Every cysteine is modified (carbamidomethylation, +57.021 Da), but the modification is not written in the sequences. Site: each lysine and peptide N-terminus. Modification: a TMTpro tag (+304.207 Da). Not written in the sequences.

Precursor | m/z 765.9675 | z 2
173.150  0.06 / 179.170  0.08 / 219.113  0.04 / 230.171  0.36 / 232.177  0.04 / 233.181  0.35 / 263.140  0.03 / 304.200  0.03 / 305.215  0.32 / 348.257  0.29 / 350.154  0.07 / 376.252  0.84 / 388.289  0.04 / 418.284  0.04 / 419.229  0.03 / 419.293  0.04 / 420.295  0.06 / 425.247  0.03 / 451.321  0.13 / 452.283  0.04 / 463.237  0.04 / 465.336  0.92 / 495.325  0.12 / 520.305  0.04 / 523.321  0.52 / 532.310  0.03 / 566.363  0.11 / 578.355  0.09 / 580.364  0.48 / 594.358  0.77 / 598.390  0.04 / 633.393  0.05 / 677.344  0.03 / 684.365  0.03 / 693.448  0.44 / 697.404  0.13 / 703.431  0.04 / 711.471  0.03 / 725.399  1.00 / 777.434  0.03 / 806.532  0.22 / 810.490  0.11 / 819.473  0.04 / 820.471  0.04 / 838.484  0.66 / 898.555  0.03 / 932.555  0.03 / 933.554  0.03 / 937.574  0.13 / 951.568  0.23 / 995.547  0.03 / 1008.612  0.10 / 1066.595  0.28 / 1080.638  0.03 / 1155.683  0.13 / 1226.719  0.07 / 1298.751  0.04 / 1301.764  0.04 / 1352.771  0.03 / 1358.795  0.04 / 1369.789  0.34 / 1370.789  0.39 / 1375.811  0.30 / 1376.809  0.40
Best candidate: no confident match
Precursor neutral mass: 1529.920 Da

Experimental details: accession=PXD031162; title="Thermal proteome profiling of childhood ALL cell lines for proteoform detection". This sample is of Homo sapiens origin. Cells heated 3 min at 8 temperatures (41–63 °C), freeze-thaw lysis, soluble fraction digested with Lys-C/trypsin, TMTpro 16-plex labeled (two cell lines per set), HiRIEF fractionation (pI 3-10), nanoLC C18 on Q Exactive HF, DDA top5 HCD. Experimental condition: material: cells; health: childhood B cell precursor acute lymphoblastic leukemia; extract: soluble protein after heat treatment; fraction: 56. Enzymatic digestion was performed using trypsin. Acquisition details: instrument Q Exactive HF, fragmentation HCD.